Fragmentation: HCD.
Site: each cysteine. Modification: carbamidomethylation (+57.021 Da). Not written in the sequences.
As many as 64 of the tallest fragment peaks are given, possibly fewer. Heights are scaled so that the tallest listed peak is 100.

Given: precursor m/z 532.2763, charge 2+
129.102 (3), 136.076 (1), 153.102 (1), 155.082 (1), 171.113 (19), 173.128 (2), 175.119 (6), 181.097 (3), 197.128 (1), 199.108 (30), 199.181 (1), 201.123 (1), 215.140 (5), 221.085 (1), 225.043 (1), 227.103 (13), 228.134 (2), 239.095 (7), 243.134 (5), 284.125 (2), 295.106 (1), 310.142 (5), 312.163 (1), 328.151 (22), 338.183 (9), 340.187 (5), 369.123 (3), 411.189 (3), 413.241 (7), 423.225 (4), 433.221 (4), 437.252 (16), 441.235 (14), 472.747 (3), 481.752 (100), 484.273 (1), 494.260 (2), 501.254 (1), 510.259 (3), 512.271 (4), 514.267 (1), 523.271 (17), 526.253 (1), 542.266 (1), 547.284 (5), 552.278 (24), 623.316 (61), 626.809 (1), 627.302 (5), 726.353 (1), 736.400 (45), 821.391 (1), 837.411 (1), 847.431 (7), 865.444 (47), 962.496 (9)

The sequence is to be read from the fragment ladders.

In neutral form, the 2+ precursor at m/z 532.2763 has a mass of 1062.538 Da.

y series, reading in from the C-terminus, initial value water plus a proton (19.018):
y1 175.119: +156.101 = R
y2 338.183: +163.064 = Y
y3 437.252: +99.069 = V
y4 552.278: +115.026 = D
y5 623.316: +71.038 = A
y6 736.400: +113.084 = L/I
y7 865.444: +129.044 = E
y8 962.496: +97.052 = P
Spacing between the final y ion and MH+: 101.05 = T

b series, N-terminal residue first, counted from a proton (1.007):
b2 199.108: +198.101 = possibly P + T
b3 328.151: +129.043 = E
b4 441.235: +113.084 = L/I
b5 512.271: +71.036 = A
b6 627.302: +115.031 = D
Subtracting water and the last b ion from MH+: 418.23 = a gap, not read here

TPELADVYR matches; calculated mass 1062.535 Da. The masses do not tell L from I, so that choice is not read from the ladders.

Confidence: 99%
Ions assigned: 175.12 (y1), 338.18 (y2), 437.25 (y3), 552.28 (y4), 623.32 (y5), 312.16 (y5++), 736.40 (y6), 865.44 (y7), 433.22 (y7++), 962.50 (y8), 481.75 (y8++), 199.11 (b2), 328.15 (b3), 441.24 (b4), 512.27 (b5), 627.30 (b6), 847.43 (y7-H2O), 472.75 (y8-H2O++), 181.10 (b2-H2O), 310.14 (b3-H2O), 423.23 (b4-H2O), 494.26 (b5-H2O), 171.11 (a2), 413.24 (a4), 523.27 (precursor-H2O++), 215.14 (internal-EL-CO), 227.10 (internal-PE), 243.13 (internal-EL), 340.19 (internal-PEL), 526.25 (internal-PELAD), 136.08 (imm. Y)